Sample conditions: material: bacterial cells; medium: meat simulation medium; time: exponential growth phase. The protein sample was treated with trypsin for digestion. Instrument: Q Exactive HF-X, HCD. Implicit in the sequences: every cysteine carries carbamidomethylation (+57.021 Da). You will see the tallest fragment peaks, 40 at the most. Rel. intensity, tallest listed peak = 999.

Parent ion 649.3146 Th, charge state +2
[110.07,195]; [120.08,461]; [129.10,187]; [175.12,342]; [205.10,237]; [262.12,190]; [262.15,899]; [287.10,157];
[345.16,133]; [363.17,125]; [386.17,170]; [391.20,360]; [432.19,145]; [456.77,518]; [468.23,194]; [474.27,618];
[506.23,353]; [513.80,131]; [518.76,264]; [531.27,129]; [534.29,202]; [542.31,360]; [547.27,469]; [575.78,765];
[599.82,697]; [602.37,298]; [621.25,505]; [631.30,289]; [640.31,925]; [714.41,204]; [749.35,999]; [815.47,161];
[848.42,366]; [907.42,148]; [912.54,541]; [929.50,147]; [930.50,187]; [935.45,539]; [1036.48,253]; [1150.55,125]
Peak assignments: 120.08 is Imm-F, 175.12 is y1, 205.10 is b2, 262.12 is b3, 262.15 is y2, 345.16 is b4-H2O, 363.17 is b4, 391.20 is y3, 432.19 is b5-H2O, 468.23 is y8^2, 506.23 is y4, 518.76 is y9^2, 531.27 is b6-H2O, 547.27 is y10^2, 575.78 is y11^2, 621.25 is y5, 640.31 is p-H2O^2, 749.35 is y6, 848.42 is y7, 907.42 is b9, 935.45 is y8, 1150.55 is y11
Shortlist:
  FGGTSVKDDESR - 99%
Chemical formula: C53H84N16O22
Error: +15.4 ppm
Protein: Aspartokinase (dapG, A0AAW9K5G3)
Species: Carnobacterium maltaromaticum